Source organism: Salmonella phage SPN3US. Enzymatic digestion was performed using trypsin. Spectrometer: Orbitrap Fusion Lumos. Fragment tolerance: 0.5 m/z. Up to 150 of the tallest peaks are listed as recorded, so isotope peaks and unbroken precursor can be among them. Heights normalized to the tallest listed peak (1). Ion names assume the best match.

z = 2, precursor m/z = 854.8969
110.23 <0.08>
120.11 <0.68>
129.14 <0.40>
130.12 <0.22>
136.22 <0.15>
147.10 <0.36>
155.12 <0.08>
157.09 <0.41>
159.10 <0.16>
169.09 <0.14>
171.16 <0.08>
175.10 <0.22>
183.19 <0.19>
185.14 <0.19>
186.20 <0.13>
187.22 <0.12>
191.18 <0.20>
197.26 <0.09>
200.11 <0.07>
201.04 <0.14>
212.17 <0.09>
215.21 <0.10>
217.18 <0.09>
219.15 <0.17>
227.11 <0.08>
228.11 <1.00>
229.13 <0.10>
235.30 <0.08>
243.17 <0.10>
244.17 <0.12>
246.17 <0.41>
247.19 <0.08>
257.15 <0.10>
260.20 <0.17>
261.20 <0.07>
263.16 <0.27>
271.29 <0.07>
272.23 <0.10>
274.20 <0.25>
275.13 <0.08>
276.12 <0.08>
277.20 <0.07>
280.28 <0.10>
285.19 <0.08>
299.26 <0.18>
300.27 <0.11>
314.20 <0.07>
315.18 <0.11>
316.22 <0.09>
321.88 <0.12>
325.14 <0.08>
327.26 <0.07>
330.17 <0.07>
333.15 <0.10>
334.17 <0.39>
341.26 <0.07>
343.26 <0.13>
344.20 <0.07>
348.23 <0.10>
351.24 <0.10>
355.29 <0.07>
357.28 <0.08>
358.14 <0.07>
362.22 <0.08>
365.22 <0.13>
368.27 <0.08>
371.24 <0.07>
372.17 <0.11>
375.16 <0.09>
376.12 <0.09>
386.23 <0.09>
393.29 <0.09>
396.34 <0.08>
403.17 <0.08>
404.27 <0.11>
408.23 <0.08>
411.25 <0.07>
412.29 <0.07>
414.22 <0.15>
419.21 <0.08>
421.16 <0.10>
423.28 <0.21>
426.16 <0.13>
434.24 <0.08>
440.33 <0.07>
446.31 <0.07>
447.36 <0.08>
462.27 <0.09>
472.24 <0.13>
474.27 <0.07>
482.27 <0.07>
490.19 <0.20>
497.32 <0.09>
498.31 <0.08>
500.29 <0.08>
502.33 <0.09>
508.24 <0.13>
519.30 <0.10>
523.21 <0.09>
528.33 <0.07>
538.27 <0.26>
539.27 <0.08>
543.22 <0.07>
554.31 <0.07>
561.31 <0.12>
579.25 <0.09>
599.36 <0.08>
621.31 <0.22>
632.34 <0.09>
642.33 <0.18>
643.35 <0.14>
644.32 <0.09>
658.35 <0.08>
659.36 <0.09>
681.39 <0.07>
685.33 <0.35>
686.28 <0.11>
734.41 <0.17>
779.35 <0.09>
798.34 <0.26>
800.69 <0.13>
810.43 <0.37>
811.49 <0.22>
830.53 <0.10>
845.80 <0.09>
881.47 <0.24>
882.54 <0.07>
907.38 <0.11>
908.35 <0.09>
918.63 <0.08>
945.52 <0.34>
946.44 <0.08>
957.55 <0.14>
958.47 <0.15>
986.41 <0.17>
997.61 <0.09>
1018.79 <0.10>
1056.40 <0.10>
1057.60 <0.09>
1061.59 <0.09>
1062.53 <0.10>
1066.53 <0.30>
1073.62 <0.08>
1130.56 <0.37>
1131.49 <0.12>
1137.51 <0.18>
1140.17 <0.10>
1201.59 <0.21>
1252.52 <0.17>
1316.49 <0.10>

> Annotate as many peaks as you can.
| m/z | ion |
|---|---|
| 120.11 | F immonium |
| 129.14 | y1-18 |
| 136.22 | Y immonium |
| 147.10 | y1 or a2 |
| 157.09 | b2-18 |
| 175.10 | b2 |
| 228.11 | b3-18 |
| 243.17 | y2-17 |
| 246.17 | b3 |
| 260.20 | y2 |
| 365.22 | a4 |
| 375.16 | b4-18 |
| 393.29 | b4 |
| 423.28 | y3 |
| 490.19 | b5-18 |
| 508.24 | b5 |
| 538.27 | y4 |
| 539.27 | y4 isotope |
| 561.31 | b6-18 |
| 579.25 | b6 |
| 685.33 | y5 |
| 686.28 | y5 isotope |
| 798.34 | y6 |
| 945.52 | y7 |
| 946.44 | y7 isotope |
| 1073.62 | y8 |
| 1130.56 | y9 |
| 1131.49 | y9 isotope |
| 1201.59 | y10 |
| 1316.49 | y11 |

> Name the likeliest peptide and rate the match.
1) SSAFDAGQFIM[+15.9949]DYLK	99%

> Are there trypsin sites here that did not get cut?
Count: 0.

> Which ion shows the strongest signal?
Ion b3-18 is the peak at m/z 228.11: the first 3 residues (SSA), charge 1+ after loss of water.